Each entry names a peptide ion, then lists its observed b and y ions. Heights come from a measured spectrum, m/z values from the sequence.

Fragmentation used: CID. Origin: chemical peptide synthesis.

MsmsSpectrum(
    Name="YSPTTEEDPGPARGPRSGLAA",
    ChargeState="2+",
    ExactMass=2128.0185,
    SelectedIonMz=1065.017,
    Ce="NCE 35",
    productMz=np.array([603.839,661.352,671.383,679.293,725.873,728.405,790.395,923.363,939.969,1020.416,1206.670,1401.628]),
    h=np.array([1000,20,10,10,20,60,20,210,20,20,820,10]),
    annotation=["y13²⁺","y14²⁺","y7","b6","y15²⁺","y8","y16²⁺","b8","y19²⁺","b9","y13","b13"]
)

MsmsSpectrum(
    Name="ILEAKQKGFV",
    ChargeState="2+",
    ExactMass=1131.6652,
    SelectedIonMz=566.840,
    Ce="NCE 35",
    productMz=np.array([227.175,265.155,322.176,353.716,356.218,389.235,406.255,427.255,434.766,450.271,453.756,508.300,510.298,555.350,578.330,683.409,706.425,777.462,811.504,868.525,906.504,1015.594,1019.588]),
    h=np.array([510,90,40,30,190,150,20,150,20,160,470,340,1000,60,140,120,370,660,190,110,900,20,50]),
    annotation=["b2","y2","y3","y6²⁺","b3","y7²⁺","b7²⁺","b4","b8²⁺","y4","y8²⁺","b9²⁺","y9²⁺","b5","y5","b6","y6","y7","b7","b8","y8","b9","y9"]
)

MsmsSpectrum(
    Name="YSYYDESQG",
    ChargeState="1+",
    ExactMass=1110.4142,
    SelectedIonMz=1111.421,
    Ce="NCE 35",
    productMz=np.array([414.166,420.173,535.199,577.229,692.256,698.263,821.299,861.326,908.331,948.358,1036.389]),
    h=np.array([50,30,80,50,190,140,400,230,250,40,1000]),
    annotation=["b3","y4","y5","b4","b5","y6","b6","y7","b7","y8","b8"]
)

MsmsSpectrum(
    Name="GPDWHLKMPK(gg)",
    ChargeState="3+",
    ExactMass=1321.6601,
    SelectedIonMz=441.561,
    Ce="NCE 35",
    productMz=np.array([155.081,245.128,261.156,270.108,309.176,353.669,358.208,417.716,434.247,483.237,489.249,527.287,531.763,584.800,633.327]),
    h=np.array([59,59,176,118,59,59,353,823,235,588,118,471,235,1000,294]),
    annotation=["b2","y3²⁺","y1","b3","y4²⁺","b6²⁺","y2","b7²⁺","y6²⁺","b8²⁺","y3","y7²⁺","b9²⁺","y8²⁺","y9²⁺"]
)